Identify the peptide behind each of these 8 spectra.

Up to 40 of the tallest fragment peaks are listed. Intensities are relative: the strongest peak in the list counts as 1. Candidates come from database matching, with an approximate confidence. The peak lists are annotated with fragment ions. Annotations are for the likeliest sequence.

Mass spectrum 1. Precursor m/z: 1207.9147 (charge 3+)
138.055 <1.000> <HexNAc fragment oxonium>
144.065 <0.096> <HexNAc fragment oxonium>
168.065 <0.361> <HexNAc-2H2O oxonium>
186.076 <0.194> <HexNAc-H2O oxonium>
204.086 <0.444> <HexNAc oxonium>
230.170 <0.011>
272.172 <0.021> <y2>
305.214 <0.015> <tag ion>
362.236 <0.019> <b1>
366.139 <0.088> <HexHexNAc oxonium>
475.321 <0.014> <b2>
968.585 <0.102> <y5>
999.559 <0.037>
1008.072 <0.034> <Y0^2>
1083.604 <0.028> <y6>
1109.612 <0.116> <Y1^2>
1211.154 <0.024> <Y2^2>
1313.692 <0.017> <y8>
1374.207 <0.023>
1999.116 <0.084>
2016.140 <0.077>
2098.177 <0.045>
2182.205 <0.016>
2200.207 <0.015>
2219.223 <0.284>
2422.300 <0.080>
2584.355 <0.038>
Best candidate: [TMTpro]-GLNLTEDTYK[TMTpro]PR plus an N-glycan near 1607 Da; its composition is open (confidence 0.90)
Observed mass: 3620.722 Da

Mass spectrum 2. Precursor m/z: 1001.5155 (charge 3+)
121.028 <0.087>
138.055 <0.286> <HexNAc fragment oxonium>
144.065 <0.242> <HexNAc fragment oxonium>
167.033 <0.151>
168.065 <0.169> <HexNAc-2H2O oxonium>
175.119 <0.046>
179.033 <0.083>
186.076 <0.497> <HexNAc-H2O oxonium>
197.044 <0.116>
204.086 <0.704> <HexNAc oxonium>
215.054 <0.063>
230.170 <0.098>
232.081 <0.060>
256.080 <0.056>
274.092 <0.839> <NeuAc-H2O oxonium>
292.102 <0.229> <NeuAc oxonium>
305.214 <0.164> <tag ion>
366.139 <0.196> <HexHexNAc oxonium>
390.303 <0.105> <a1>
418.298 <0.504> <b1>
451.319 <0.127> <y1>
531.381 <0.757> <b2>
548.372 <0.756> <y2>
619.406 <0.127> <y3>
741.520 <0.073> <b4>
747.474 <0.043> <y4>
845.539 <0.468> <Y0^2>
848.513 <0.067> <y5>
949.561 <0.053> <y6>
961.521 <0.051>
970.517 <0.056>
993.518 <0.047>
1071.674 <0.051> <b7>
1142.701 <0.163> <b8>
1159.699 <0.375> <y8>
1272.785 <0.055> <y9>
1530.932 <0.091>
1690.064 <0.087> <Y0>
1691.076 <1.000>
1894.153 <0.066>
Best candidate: [TMTpro]-LIPLTTQAPK[TMTpro] plus O-linked sugar of composition HexNAc2Hex2NeuAc2 (+1312.455 Da), site not determined (confidence 0.90)
Observed mass: 3001.525 Da

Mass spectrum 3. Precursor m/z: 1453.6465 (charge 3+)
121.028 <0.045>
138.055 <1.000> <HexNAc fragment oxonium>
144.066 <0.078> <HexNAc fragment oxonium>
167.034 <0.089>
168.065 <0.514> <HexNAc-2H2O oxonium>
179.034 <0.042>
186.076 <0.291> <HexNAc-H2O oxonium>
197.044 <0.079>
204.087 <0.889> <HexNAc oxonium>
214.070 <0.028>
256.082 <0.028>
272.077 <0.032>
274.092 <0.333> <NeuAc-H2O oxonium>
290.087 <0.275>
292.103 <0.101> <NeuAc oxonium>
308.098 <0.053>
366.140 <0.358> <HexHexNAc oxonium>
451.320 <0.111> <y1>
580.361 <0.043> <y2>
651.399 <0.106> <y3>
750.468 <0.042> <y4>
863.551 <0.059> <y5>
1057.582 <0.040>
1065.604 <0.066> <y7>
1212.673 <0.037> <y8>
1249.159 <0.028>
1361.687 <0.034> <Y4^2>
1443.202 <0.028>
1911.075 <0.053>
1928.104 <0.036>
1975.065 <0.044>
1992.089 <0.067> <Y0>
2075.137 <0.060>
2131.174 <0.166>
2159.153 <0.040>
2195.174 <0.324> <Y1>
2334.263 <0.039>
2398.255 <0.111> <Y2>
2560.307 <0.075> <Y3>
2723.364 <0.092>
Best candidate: [TMTpro]-NM[Oxidation]TLFSDLVAEK[TMTpro] carrying about 2367 Da of N-glycan of unsettled composition (confidence 0.90)
Observed mass: 4357.918 Da

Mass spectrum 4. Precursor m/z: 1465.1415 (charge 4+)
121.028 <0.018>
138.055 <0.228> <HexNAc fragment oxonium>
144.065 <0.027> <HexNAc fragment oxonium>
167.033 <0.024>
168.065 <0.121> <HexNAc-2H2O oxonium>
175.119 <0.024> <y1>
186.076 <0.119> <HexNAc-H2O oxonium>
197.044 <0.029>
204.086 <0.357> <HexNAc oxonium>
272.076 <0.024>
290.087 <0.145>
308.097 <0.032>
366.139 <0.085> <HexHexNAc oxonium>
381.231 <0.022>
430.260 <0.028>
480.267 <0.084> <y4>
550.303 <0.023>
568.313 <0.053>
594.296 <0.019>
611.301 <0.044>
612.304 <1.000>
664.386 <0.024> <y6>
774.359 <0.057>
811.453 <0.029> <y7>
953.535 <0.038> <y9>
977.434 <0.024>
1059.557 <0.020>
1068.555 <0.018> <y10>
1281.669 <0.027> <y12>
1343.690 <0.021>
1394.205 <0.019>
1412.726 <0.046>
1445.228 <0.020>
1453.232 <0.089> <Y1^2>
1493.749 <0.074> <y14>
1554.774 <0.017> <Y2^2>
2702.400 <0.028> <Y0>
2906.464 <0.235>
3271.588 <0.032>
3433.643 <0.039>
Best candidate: [TMTpro]-NISEGFSGIPDNVDAAFALPAHR carrying about 3155 Da of N-glycan of unsettled composition (confidence 0.90)
Observed mass: 5856.537 Da

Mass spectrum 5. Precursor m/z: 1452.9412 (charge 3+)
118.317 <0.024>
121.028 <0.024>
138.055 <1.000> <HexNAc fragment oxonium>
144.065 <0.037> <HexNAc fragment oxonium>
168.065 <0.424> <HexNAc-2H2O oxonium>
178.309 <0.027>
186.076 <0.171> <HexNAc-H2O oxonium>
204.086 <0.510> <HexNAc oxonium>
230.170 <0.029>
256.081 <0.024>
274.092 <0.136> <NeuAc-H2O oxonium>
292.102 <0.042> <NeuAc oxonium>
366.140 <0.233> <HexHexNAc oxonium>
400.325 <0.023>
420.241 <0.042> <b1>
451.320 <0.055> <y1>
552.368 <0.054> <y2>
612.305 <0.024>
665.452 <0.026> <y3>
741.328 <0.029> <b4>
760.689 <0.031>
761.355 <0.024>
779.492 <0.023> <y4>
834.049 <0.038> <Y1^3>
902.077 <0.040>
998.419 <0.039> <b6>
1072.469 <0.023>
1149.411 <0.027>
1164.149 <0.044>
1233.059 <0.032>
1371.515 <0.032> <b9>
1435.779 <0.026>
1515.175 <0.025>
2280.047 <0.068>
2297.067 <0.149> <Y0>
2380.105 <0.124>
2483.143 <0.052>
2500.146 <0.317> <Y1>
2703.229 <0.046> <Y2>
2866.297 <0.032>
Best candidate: [TMTpro]-DTC[Methylthio]AQEC[Methylthio]SHFNLTK[TMTpro] with an N-glycan of about 2060 Da, composition not settled (confidence 0.90)
Observed mass: 4355.802 Da

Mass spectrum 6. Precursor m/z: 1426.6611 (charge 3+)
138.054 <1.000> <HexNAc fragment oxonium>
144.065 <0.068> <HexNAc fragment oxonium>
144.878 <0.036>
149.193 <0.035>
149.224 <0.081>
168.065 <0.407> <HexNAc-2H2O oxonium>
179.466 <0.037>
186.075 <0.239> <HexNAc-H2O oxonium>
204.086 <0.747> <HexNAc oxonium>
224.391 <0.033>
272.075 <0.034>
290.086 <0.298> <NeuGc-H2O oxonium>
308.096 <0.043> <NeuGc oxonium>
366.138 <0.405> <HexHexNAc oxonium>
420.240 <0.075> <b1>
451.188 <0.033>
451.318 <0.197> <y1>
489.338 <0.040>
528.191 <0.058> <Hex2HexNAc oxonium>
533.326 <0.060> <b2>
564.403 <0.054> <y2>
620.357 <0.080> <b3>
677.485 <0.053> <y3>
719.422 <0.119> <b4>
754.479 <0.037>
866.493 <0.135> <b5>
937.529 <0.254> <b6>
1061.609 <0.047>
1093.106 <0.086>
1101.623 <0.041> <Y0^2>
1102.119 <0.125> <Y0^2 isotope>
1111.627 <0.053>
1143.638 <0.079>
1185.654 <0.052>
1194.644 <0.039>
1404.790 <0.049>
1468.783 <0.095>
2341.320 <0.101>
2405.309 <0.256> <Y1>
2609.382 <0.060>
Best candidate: [TMTpro]-DLSVFAPN[Glycan:HexNAc4Hex4NeuGc2]M[Oxidation]TEIIK[TMTpro] picked at isotope +1 (confidence 0.90)
Matched intensity: 82% | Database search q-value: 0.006 | Observed mass: 4276.961 Da (M+1 peak)

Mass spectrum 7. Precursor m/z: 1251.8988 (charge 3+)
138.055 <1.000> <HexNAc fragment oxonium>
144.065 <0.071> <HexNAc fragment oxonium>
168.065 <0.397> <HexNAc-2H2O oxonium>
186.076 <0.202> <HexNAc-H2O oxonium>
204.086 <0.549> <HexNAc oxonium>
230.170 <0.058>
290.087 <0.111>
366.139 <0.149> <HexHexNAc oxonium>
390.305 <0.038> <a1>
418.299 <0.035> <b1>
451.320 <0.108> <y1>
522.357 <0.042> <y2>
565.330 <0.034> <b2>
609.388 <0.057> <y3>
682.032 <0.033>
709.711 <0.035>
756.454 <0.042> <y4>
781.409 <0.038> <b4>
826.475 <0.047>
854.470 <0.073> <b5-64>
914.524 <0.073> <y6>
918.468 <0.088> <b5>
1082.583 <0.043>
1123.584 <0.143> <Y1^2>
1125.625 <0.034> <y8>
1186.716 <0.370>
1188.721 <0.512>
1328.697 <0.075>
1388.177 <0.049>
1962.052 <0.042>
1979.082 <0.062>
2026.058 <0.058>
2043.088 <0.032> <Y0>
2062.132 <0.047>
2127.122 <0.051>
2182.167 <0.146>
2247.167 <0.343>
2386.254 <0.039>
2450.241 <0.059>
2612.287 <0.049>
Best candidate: [TMTpro]-IM[Oxidation]ESHPNGTFSAK[TMTpro] carrying about 1711 Da of N-glycan of unsettled composition (confidence 0.90)
Observed mass: 3752.675 Da

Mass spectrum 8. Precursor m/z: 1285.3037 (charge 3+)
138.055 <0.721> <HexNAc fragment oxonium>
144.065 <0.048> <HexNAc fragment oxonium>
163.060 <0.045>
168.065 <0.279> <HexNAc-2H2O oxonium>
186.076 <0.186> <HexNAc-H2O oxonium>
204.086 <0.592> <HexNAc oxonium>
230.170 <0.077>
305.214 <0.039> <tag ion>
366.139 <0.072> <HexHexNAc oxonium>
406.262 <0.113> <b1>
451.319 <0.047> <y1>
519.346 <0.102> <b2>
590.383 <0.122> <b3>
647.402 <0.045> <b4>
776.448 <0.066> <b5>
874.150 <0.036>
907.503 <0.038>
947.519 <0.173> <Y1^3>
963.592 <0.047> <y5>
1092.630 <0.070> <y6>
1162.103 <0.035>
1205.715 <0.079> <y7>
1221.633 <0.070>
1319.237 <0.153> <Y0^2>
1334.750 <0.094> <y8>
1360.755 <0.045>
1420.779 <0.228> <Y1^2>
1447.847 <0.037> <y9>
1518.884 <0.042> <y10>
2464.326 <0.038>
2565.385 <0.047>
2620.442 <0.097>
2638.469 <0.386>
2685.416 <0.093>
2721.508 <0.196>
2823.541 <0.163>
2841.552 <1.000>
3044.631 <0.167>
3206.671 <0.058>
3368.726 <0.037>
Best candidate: [TMTpro]-TLAGEN[Glycan:HexNAc2Hex5]QTALEIEELNRK[TMTpro] (confidence 0.90)
Matched intensity: 56% | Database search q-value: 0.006 | Observed mass: 3852.889 Da

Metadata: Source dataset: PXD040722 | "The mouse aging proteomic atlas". The specimen is from Mus musculus. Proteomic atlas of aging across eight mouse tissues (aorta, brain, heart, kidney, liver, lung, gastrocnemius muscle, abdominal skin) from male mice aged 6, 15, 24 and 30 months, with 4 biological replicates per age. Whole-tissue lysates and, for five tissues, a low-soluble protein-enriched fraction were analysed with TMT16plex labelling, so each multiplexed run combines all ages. Protease for the digest: trypsin. Source instrument: Orbitrap Fusion Lumos.